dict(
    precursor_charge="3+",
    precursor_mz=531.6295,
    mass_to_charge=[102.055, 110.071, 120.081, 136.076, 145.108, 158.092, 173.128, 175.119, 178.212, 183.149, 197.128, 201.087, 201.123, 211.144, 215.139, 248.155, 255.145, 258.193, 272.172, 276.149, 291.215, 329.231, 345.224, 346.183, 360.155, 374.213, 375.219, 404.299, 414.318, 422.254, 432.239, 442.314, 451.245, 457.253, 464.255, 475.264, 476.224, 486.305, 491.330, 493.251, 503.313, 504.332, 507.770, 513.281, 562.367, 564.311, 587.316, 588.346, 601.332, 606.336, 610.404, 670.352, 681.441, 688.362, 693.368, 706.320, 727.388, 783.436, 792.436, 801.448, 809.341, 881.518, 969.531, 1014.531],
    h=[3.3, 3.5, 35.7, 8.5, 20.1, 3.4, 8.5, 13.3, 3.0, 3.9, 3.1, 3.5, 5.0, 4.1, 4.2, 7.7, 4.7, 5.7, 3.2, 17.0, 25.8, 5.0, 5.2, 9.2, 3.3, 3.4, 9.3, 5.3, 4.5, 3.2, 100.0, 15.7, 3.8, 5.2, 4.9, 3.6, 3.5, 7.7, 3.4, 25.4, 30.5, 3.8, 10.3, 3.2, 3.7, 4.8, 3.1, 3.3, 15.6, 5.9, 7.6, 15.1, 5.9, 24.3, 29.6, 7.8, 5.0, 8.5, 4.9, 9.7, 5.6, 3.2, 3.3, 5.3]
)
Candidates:
* [iTRAQ4plex]-LLDDSLVSLFGNR | confident, 99%
Elemental formula: C68[13C]3H117N18[15N]O22
Monoisotopic mass: 1591.8692 Da
Mass error: -1.6 ppm
Explained intensity: 38%
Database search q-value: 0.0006
From protein: Peroxiredoxin-5, mitochondrial (Prdx5, P99029)
Position in protein: 160-172
Species: Mus musculus
Neutral mass: 1591.867 Da
Termini: one end was not made by the enzyme
Labelled peaks: imm F 120.081; y6 693.368; y4 493.251; b5 688.362; cleaved tag 145.108; b4 601.332; b5-H2O 670.352; y1 175.119; b6 801.448; y3 346.183; b6-H2O 783.436; b3 486.305; y5 606.336; b1 258.193; y7 792.436; y4-NH3 476.224; y1-NH3 158.092; b8-H2O 969.531

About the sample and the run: Sample origin: Mus musculus. Sample details: material: sperm; itraq mix: Cmtm4 knockout and wild type. The digestion used trypsin. Recorded on Q Exactive.